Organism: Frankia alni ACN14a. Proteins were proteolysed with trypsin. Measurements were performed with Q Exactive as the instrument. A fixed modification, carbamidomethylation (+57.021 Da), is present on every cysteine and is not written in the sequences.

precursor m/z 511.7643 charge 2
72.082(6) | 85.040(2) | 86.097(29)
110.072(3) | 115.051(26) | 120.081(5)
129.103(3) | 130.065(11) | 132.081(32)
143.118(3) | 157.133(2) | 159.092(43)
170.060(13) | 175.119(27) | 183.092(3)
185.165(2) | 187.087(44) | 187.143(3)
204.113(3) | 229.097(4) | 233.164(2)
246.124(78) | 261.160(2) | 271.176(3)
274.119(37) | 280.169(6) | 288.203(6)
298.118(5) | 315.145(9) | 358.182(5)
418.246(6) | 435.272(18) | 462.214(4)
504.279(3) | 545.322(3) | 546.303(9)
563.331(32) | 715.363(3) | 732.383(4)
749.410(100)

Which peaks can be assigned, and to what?
ion	m/z
y5	749.410
a2	246.124
W immonium	159.092
b2	274.119
y4	563.331
L/I immonium	86.097
y1	175.119
y3	435.272
y4-NH3	546.303
int(WQ)	315.145
y2	288.203
y3-NH3	418.246
F immonium	120.081
y5-NH3	732.383
int(WQF)	462.214
y4-H2O	545.322
y2-NH3	271.176
int(FI)	261.160
int(FI-CO)	233.164

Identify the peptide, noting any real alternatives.
SWWQFIR (99%)

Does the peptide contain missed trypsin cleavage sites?
Count: 0.

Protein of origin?
Integral membrane transport protein cation efflux family (FRAAL4543, Q0RH48), residues 145 to 151.